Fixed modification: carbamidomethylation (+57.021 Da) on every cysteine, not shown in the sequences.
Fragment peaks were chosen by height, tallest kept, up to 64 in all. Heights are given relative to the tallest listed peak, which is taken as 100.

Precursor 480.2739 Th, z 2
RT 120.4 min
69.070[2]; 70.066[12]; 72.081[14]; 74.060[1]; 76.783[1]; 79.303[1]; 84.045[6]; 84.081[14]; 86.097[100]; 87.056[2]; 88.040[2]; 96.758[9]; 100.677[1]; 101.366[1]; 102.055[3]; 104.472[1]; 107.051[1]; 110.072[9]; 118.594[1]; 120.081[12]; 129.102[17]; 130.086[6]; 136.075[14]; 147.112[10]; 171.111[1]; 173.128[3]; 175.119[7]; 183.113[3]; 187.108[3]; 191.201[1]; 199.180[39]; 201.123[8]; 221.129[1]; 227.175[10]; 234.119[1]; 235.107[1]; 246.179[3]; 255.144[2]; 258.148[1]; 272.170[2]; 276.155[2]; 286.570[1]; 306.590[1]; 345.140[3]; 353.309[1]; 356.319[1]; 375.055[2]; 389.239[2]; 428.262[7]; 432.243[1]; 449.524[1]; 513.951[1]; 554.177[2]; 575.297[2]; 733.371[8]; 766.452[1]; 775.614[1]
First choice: ILSAADIEK
How sure: good, 95%
Share of listed intensity explained: 65%
Matched peaks: 86.097 immonium L/I, 199.180 a2, 129.102 y1-H2O, 84.081 immonium K-NH3, 147.112 y1, 227.175 b2, 201.123 int. LS, 733.371 y7, 84.045 immonium E-H2O, 130.086 y1-NH3, 183.113 int. LS-H2O, 173.128 int. LS-CO, 102.055 immonium E, 345.140 int. SAAD, 389.239 y3, 575.297 y5, 276.155 y2, 88.040 immonium D, 258.148 y2-H2O

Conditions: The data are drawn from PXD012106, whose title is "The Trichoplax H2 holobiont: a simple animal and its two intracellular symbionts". The sample comes from Trichoplax sp. H2. Sample conditions: material: whole animals. Protease for the digest: trypsin. Fragmentation was carried out by HCD, with Q Exactive as the instrument.